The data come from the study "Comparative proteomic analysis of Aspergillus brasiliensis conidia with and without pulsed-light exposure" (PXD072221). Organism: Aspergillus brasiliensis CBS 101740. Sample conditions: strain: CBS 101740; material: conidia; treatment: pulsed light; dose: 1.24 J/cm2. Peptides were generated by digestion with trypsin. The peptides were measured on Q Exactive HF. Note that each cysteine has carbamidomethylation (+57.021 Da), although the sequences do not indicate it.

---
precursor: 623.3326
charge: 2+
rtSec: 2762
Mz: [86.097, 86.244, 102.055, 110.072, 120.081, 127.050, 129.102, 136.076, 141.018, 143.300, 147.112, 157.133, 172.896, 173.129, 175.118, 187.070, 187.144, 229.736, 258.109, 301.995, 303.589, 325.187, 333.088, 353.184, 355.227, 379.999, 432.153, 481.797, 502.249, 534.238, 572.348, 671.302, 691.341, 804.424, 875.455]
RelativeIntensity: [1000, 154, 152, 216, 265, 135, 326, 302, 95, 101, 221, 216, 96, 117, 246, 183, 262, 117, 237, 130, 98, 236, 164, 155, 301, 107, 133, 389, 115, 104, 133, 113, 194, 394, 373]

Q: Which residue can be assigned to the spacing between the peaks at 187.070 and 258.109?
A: The gap equals 71.039 and corresponds to alanine (A), which has a residue mass of 71.037.

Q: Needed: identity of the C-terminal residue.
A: Lysine, i.e. K.

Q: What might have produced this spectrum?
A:
* EGAIALCAEAIK (strong)

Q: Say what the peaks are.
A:
* 86.097 = Imm-L/I
* 804.424 = y7
* 875.455 = y8
* 129.102 = y1-H2O
* 258.109 = b3
* 147.112 = y1
* 691.341 = y6
* 187.070 = b2
* 102.055 = a1
* 432.153 = internal CAEA

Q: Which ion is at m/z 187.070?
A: The ion observed at m/z 187.070 is b2. It represents the first 2 residues (EG), charge 1+.

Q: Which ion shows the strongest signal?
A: Identity of m/z 86.097: Imm-L/I - the immonium ion of leucine or isoleucine.